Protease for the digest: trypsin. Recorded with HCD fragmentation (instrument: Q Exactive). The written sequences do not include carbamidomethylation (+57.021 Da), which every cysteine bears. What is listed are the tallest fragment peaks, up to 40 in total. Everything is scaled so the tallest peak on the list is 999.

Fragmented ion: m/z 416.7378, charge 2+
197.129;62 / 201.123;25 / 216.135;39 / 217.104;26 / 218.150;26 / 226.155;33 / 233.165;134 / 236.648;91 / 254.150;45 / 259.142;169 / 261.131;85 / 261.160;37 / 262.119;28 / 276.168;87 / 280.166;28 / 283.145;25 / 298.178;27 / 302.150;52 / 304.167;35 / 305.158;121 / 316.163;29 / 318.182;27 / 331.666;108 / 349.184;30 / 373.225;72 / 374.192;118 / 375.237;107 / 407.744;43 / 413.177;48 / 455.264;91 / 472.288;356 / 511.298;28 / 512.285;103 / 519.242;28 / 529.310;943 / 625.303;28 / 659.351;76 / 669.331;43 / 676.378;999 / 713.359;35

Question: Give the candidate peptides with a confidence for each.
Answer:
* (+43.01)-IFGPVTR (good, 85%)

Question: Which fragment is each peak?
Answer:
ion	m/z
y2	276.168
y3	375.237
y4	472.288
y4 2+	236.648
y5	529.310
y6	676.378
b2	304.167
y2-NH3	259.142
y4-NH3	455.264
y5-H2O	511.298
y5-NH3	512.285
y6-NH3	659.351
int. PV	197.129
int. VT	201.123
int. GPV	254.150
int. PVT-H2O	280.166
int. PVT	298.178
int. FGP	302.150

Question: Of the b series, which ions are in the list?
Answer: b2.